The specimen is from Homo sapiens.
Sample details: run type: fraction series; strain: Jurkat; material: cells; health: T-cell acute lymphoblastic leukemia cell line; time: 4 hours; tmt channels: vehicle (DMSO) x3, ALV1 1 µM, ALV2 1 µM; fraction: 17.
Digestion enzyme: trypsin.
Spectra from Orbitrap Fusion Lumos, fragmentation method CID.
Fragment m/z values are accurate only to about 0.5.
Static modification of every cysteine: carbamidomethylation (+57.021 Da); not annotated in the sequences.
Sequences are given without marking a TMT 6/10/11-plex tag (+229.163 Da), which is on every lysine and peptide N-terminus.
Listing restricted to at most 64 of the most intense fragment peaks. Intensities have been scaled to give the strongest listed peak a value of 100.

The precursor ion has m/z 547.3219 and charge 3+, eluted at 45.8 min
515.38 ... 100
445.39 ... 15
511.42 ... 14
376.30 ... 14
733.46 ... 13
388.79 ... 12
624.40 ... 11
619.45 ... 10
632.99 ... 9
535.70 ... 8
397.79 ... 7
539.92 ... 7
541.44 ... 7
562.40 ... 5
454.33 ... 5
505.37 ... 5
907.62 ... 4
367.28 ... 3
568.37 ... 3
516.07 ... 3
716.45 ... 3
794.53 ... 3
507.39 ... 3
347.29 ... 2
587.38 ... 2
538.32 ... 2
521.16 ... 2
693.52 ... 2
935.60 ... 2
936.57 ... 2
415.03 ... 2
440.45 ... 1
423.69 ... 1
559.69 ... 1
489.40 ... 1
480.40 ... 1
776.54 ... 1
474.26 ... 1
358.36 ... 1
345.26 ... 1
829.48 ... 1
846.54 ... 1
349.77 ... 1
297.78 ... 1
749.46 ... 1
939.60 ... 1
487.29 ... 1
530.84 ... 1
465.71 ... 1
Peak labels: 376.30 y1 +K, 505.37 y2 +E, 562.40 y3 +G, 619.45 y4 +G, 733.46 y5 +N, 846.54 y6 +I, 693.52 b4, 347.29 b4²⁺, 794.53 b5 +T, 397.79 b5²⁺, 907.62 b6 +I, 454.33 b6²⁺, 511.42 b7²⁺ +N, 539.92 b8²⁺ +G, 568.37 b9²⁺ +G, 632.99 b10²⁺ +E, 716.45 y5-NH3, 388.79 b5-H2O²⁺, 445.39 b6-H2O²⁺, 541.44 prec-H2O³⁺
Leading candidate: HINVTINGGEK - confident, 99%
PTMs: only the fixed ones
Formula: C66[13C]8H124N18[15N]2O21
Calculated monoisotopic mass: 1638.9459 Da
Mass error: -1.2 ppm
Intensity explained: 47%
Bond coverage: 7 of 10
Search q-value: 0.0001
Protein match: Multidrug resistance-associated protein 1 (ABCC1, P33527)
Location: 1312-1322
Species: Homo sapiens